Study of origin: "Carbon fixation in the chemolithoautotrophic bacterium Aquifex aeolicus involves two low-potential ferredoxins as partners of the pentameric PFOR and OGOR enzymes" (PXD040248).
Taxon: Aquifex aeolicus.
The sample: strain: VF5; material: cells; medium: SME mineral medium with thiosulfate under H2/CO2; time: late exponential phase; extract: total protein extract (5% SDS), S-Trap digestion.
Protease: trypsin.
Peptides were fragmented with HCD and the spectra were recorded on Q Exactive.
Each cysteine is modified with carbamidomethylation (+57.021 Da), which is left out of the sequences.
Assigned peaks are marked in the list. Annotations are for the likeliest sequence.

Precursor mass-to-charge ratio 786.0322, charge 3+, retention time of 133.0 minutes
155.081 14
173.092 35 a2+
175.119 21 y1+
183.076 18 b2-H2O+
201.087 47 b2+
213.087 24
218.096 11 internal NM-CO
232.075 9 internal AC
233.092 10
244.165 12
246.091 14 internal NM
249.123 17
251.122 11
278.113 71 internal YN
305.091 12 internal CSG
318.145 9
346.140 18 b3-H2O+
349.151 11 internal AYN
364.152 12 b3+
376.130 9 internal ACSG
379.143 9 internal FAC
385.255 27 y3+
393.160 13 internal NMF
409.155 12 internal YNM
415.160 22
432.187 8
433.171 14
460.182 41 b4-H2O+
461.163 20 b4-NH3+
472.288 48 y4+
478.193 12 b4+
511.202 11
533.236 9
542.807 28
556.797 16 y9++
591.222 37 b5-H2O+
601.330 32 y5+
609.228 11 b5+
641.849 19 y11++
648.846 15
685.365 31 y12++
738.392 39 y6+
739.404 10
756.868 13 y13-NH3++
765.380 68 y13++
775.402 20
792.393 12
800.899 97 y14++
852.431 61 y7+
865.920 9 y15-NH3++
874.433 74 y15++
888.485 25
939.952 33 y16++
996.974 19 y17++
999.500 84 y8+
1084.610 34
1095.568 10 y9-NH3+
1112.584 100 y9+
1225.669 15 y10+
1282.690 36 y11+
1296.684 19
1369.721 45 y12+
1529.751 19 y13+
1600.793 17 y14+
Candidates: {"EAYNMFACSGILFNHESPLR": "99%"}
Modified residues: only the fixed ones; Calculated monoisotopic mass: 2355.0776 Da; Precursor error: -1.2 ppm; Matched intensity: 81%; Cleavages seen: 17 of 19; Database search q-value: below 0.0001; Protein match: GDP-mannose 4,6-dehydratase (rfbD, O67175); Location: 167-186; Organism: Aquifex aeolicus; Order not shown by the fragments: E1-A2, P18-L19